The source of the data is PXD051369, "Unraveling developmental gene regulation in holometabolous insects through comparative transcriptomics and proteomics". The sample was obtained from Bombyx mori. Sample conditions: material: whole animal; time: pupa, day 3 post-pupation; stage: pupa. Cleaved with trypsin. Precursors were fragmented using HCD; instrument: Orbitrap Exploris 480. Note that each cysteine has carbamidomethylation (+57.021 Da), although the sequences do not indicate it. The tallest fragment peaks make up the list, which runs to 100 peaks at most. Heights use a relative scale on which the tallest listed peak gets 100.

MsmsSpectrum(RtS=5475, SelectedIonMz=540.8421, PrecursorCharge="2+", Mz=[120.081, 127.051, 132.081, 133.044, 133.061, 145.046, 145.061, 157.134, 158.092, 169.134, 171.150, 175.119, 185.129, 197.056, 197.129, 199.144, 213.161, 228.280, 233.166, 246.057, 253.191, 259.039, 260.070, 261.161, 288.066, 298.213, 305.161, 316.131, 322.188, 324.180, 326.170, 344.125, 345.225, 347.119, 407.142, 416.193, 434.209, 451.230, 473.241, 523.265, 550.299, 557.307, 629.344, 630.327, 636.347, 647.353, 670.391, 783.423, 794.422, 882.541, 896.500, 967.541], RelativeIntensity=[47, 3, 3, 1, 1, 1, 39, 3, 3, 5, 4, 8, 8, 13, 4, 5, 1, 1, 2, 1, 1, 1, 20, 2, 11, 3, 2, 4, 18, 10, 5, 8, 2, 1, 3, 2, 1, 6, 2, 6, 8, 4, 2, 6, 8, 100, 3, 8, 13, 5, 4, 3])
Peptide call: VVVILPDGIR [0.90]
PTMs: none | Intensity explained: 9% | Bonds covered: 6 of 9 | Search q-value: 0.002 | Source protein: Cystathionine beta-synthase (A0A8R2R3R1) | Location: 302-311 | Species: Bombyx mori | Observed mass: 1079.670 Da
Identified fragments:
158.092 y1-NH3
171.150 a2
175.119 y1
199.144 b2
298.213 b3
345.225 y3
557.307 y5
670.391 y6
882.541 y8